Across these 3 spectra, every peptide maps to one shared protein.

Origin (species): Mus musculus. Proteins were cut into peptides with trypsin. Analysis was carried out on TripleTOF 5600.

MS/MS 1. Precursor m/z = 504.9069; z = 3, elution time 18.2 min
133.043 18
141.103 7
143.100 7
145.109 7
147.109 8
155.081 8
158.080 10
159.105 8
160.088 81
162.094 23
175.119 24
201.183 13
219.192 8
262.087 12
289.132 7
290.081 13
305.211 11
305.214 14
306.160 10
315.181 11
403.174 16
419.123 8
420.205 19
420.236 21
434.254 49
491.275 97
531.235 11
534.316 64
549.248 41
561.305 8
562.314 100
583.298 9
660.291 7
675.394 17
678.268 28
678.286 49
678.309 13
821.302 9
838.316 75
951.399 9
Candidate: [iTRAQ8plex]-EGALC[Carbamidomethyl]EENMR
Confidence: confident
Interpreted peaks:
mz,ion
175.12,y1 +R
306.16,y2 +M
420.21,y3 +N
549.25,y4 +E
678.29,y5 +E
838.32,y6 +C[Carbamidomethyl]
951.40,y7 +L
434.25,b1 +[iTRAQ8plex]-E
491.28,b2 +G
562.31,b3 +A
675.39,b4 +L
289.13,y2-NH3
403.17,y3-NH3
531.24,y4-H2O
534.32,a3
262.09,internal-C[Carbamidomethyl]E-CO
290.08,internal-C[Carbamidomethyl]E
419.12,internal-C[Carbamidomethyl]EE
133.04,C(cam) immonium
305.21,cleaved tag

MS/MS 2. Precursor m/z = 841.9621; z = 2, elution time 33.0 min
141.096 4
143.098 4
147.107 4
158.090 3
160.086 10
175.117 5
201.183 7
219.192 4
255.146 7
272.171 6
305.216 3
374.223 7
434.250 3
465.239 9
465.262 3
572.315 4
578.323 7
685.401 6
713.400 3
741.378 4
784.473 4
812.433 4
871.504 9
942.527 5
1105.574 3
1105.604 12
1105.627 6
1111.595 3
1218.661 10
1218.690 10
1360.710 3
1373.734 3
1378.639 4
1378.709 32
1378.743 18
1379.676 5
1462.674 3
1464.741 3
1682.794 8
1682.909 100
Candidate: [iTRAQ8plex]-C[Carbamidomethyl]LYASVLTAQPR
Confidence: confident
Interpreted peaks:
mz,ion
175.12,y1 +R
272.17,y2 +P
572.32,y5 +TAQ
685.40,y6 +L
784.47,y7 +V
871.50,y8 +S
942.53,y9 +A
1105.60,y10 +Y
1218.69,y11 +L
465.24,b1 +[iTRAQ8plex]-C[Carbamidomethyl]
578.32,b2 +L
741.38,b3 +Y
812.43,b4 +A
1111.60,b7 +SVL
158.09,y1-NH3
255.15,y2-NH3
713.40,a3
1682.91,precursor

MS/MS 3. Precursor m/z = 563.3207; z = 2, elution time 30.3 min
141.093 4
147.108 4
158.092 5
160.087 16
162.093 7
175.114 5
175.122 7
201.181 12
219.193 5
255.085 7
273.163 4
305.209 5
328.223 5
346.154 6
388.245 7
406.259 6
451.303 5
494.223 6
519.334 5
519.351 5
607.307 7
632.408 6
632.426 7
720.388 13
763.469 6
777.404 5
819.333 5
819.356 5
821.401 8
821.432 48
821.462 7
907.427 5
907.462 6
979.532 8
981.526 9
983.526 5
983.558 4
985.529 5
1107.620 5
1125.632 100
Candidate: [iTRAQ8plex]-TILMMGR
Confidence: confident
Interpreted peaks:
mz,ion
175.12,y1 +R
494.22,y4 +MMG
607.31,y5 +L
720.39,y6 +I
406.26,b1 +[iTRAQ8plex]-T
519.35,b2 +I
632.43,b3 +L
763.47,b4 +M
158.09,y1-NH3
346.15,y3-NH3

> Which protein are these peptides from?
Elongation factor 2 (Eef2, P58252).

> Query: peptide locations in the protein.
TILMMGR (450-456), EGALCEENMR (689-698), CLYASVLTAQPR (728-739).

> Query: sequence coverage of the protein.
Coverage 3% (29/858 residues).